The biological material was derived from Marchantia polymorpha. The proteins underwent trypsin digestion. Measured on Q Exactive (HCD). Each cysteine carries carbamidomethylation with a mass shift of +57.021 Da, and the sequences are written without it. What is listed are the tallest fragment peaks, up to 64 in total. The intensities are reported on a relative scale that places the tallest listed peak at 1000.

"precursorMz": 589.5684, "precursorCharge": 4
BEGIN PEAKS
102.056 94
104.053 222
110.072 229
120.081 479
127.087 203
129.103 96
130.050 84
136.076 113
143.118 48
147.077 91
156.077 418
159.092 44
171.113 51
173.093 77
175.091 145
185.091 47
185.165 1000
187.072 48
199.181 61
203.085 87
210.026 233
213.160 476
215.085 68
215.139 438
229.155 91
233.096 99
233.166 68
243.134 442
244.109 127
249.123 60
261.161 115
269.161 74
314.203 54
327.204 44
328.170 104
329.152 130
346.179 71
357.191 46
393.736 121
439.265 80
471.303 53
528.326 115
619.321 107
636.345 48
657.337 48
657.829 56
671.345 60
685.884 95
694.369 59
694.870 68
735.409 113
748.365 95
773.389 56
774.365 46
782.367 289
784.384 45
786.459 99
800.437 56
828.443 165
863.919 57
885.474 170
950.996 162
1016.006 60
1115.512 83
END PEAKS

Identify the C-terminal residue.
The residue is histidine (H).

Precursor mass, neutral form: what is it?
The value is 2354.244 Da, the product of (m/z − 1.00728) and 4.

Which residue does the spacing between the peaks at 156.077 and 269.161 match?
The residue matching the gap of 113.084 is leucine or isoleucine (L/I), residue mass 113.084.

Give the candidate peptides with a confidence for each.
LVLEMNGEVVERAEPHIGLLH (0.99)

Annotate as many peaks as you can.
102.056 (Imm-E), 104.053 (Imm-M), 110.072 (Imm-H), 156.077 (y1), 185.165 (a2), 213.160 (b2), 269.161 (y2), 357.191 (internal ERA), 393.736 (y7(2+)), 439.265 (y4), 636.345 (y11(2+)), 685.884 (y12(2+)), 735.409 (y13(2+)), 786.459 (y7), 828.443 (y15(2+)), 885.474 (y16(2+)), 950.996 (y17(2+))

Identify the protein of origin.
NADH dehydrogenase [ubiquinone] iron-sulfur protein 2 (AXG93_3036s1170, A0A176W783), residues 102 to 122.

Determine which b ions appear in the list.
b2.

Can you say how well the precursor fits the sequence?
m/z calculated: 589.5677. Resulting error: +1.2 ppm.

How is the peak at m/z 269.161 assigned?
m/z 269.161: y2, the last 2 residues (LH), charge 1+.